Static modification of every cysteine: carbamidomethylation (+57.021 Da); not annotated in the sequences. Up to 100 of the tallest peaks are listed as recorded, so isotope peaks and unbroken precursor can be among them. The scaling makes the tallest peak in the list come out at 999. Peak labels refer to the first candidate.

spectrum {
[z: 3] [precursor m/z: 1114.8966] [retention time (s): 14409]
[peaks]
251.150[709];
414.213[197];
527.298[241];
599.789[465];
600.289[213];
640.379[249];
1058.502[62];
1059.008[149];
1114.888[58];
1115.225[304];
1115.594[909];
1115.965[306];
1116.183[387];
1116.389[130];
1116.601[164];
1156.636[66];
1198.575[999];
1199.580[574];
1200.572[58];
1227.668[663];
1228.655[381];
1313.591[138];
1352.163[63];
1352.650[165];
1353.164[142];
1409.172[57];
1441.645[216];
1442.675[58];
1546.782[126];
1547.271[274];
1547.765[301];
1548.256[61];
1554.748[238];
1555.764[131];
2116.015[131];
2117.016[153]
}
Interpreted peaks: y9 = 1198.575; b2 = 251.150; b12 = 1227.668; y9 iso1 = 1199.580; y9 2+ = 599.789; y27 2+ iso2 = 1547.765; y27 2+ iso1 = 1547.271; b5 = 640.379; b4 = 527.298; y12 = 1554.748; y11 = 1441.645; y9 2+ iso1 = 600.289; b3 = 414.213; y17 iso1 = 2117.016; y17 2+ iso1 = 1059.008; y10 = 1313.591; y17 = 2116.015; y12 iso1 = 1555.764; y27 2+ = 1546.782; b11 = 1156.636; y24 2+ = 1352.163; y17 2+ = 1058.502; y27 2+ iso3 = 1548.256; prec 3+ = 1114.888
Match: HLYLLSTGTGLAPFMSVIQDPETYERFEK (0.90)
Elemental formula: C153H232N36O46S; Theoretical neutral mass: 3341.6642 Da; Mass error: +1.1 ppm; Share of listed intensity explained: 68%; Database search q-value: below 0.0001; Protein match: Ferredoxin--NADP reductase (fpr-I, Q88MD5); Residues: 110-138; Species: Pseudomonas putida; Order not shown by the fragments: H1-L2, S6-L11, P13-V17, P21-K29

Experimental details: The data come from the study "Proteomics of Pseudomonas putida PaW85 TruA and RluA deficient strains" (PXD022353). organism=Pseudomonas putida KT2440. Sample conditions: strain: PaW85 (KT2440 isogenic); material: whole cells; genotype: rluA deletion; medium: M9 glucose + casamino acids; time: mid-log phase. Digestion protease: trypsin. The instrument used was LTQ Orbitrap XL.